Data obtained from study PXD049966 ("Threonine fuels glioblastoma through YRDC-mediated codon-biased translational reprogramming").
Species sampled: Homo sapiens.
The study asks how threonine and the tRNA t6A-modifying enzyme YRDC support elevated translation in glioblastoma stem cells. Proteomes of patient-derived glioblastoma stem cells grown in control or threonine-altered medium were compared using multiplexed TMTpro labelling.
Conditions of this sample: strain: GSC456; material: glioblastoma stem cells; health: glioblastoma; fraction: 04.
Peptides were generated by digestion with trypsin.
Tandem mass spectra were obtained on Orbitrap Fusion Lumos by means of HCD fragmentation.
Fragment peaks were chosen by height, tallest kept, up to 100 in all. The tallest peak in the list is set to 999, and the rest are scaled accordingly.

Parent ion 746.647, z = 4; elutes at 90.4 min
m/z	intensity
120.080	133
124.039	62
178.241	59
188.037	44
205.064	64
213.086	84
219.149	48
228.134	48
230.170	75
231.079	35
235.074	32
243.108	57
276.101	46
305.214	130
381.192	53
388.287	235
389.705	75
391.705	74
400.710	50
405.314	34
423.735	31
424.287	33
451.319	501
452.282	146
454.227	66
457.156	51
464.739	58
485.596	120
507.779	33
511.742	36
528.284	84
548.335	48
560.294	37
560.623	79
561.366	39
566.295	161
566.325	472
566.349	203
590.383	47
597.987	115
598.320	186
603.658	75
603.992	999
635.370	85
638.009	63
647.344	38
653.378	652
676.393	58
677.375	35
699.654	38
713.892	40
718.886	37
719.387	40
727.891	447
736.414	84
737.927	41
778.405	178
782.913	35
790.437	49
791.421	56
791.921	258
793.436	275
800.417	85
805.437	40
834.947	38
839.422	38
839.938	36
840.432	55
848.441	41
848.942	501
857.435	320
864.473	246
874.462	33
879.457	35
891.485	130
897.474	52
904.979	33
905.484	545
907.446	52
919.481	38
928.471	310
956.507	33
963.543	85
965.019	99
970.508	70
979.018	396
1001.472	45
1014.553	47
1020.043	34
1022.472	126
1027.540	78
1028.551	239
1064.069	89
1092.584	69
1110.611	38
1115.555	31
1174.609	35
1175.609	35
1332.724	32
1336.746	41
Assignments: {"451.32": "y1", "566.35": "y2", "653.38": "y3", "800.42": "y4", "400.71": "y4++", "857.44": "y5", "928.47": "y6", "464.74": "y6++", "1027.54": "y7", "1174.61": "y8", "452.28": "b1", "566.33": "b2", "778.41": "b4", "907.45": "b5", "1022.47": "b6", "727.89": "b7++", "791.92": "b8++", "848.94": "b9++", "905.48": "b10++", "979.02": "b11++", "1028.55": "b12++", "1064.07": "b13++", "1092.58": "b14++", "548.34": "y2-H2O", "635.37": "y3-H2O", "736.41": "y4-CH4SO", "391.71": "y4-H2O++", "793.44": "y5-CH4SO", "839.42": "y5-H2O", "864.47": "y6-CH4SO", "963.54": "y7-CH4SO", "1110.61": "y8-CH4SO", "718.89": "b7-H2O++", "782.91": "b8-H2O++", "839.94": "b9-H2O++", "840.43": "b9-NH3++", "970.51": "b11-NH3++", "1020.04": "b12-NH3++", "424.29": "a1", "879.46": "a5", "205.06": "internal GM[Oxidation]", "213.09": "internal PD", "228.13": "internal NL", "235.07": "internal M[Oxidation]S", "243.11": "internal QN", "276.10": "internal AGM[Oxidation]", "457.16": "internal PDED", "561.37": "internal K[TMTpro]Q", "676.39": "internal DK[TMTpro]Q", "677.38": "internal EDK[TMTpro]", "790.44": "internal DK[TMTpro]QN", "805.44": "internal EDK[TMTpro]Q", "120.08": "immonium F", "305.21": "intact tag", "719.39": "b7-H2O++ 13C", "1175.61": "y8 13C"}
Peptide call: [TMTpro]-FNPDEDK[TMTpro]QNLFVAGM[Oxidation]SDK[TMTpro] 99%
Formula: C113[13C]21H210N26[15N]6O41S | Share of listed intensity explained: 68% | Stretches of unproven order: P3-D4